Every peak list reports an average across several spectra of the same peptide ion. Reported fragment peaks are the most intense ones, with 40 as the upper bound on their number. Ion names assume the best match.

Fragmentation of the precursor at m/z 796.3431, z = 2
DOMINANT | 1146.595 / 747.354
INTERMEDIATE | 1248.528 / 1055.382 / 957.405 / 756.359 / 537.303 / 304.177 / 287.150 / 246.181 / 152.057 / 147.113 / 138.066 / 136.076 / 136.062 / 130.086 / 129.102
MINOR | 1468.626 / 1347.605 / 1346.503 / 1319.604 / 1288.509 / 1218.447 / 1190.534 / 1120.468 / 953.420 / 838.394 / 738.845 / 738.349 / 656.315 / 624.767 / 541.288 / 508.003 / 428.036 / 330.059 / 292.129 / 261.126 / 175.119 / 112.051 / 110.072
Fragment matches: 147.113 (y1), 246.181 (y2), 537.303 (y4), 838.394 (y7), 953.420 (y8), 1288.509 (y11), 304.177 (b2), 1055.382 (b9), 1218.447 (b10), 1346.503 (b11), 129.102 (y1-H2O), 130.086 (y1-NH3), 1190.534 (y11-H3PO4), 287.150 (b2-NH3), 541.288 (b5-H3PO4), 656.315 (b6-H3PO4), 957.405 (b9-H3PO4), 1120.468 (b10-H3PO4), 1248.528 (b11-H3PO4), 624.767 (b11-H3PO4 2+), 1347.605 (b12-H3PO4), 747.354 (parent-H3PO4 2+), 292.129 (internal-YQ), 136.076 (imm. Y)
Best candidate: FRPGT(ph)DEGDYQVK
Estimated probability: 99%
Molecular formula: C66H99N18O26P; Theoretical neutral mass: 1590.6716 Da; Bond coverage: 7 of 12; Taxon: Escherichia coli; Order not fixed by the main ion series: F1-R2, P3-T5, E7-D9

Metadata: The sample was sourced from Escherichia coli. For these spectra the fragmentation method was HCD.